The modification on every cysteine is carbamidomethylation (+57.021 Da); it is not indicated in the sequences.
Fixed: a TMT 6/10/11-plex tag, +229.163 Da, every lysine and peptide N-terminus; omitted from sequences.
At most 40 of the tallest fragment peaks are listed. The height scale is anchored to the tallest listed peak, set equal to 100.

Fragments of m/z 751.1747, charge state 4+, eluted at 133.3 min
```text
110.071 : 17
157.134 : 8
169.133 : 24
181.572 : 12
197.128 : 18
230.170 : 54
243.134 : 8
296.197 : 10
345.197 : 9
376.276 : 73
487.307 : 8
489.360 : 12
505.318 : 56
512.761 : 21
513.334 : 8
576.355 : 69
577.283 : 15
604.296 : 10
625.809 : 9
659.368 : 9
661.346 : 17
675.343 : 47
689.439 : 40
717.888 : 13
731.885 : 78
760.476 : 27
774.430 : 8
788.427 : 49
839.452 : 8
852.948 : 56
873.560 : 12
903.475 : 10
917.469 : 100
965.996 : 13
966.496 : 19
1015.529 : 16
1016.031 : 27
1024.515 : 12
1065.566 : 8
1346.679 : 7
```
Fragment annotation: 376.276 [y_1 +K]; 505.318 [y_2 +E]; 576.355 [y_3 +A]; 689.439 [y_4 +L]; 760.476 [y_5 +A]; 873.560 [y_6 +L]; 1024.515 [b_6]; 512.761 [b_6(2+)]; 577.283 [b_7(2+) +E]; 625.809 [b_8(2+) +P]; 675.343 [b_9(2+) +V]; 731.885 [b_10(2+) +L]; 788.427 [b_11(2+) +L]; 852.948 [b_12(2+) +E]; 917.469 [b_13(2+) +E]; 965.996 [b_14(2+) +P]; 1015.529 [b_15(2+) +V]; 487.307 [y_2-18]; 169.133 [internal PV-28]; 197.128 [internal PV]; 243.134 [internal LE]; 296.197 [internal PVV]; 110.071 [imm. H]; 230.170 [whole tag]; 966.496 [b_14(2+) M+1]; 1016.031 [b_15(2+) M+1]
Leading candidate: AW(+31.99)RHPDEPVLLEEPVVLALAEK
P(correct): 80%
Measured neutral mass: 3000.670 Da

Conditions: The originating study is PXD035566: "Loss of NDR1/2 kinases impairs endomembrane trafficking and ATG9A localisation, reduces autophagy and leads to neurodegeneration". This one is from Mus musculus. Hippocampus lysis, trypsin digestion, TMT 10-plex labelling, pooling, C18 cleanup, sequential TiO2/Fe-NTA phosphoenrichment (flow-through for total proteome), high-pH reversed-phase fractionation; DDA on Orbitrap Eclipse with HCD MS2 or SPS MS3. The protease here was trypsin. Spectra were acquired by HCD fragmentation; the instrument was Orbitrap Eclipse.